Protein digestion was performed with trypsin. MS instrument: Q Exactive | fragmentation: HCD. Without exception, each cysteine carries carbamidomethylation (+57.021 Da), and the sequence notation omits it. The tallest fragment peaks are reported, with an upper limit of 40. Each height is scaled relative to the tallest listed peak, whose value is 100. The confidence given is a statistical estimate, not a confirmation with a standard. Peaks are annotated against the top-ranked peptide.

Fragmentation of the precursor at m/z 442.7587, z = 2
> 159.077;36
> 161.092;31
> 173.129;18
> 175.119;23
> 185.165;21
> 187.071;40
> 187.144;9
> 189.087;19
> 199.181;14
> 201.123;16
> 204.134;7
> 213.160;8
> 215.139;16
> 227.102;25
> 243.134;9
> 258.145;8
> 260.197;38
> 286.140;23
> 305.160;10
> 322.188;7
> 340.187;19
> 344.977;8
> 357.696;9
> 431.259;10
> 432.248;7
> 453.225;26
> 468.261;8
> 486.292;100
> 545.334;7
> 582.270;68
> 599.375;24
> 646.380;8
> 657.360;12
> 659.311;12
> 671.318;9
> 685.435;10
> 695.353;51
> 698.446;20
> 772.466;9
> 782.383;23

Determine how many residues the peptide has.
Its length is 8 residues.

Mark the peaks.
y2 +LK 260.20
y4 +PE 486.29
y5 +I 599.38
y6 +V 698.45
b2 +GE 187.07
b3 +V 286.14
a2 159.08
a3 258.15
internal IPE 340.19

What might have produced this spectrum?
GEVIPELK (prob. 95%)

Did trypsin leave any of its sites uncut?
No missed sites.

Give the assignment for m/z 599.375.
You are looking at y5 at m/z 599.375, which corresponds to the last 5 residues (IPELK), charge 1+.

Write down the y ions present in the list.
y2, y4, y5 and y6.

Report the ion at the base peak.
That peak, m/z 486.292, is y4: the last 4 residues (PELK), charge 1+.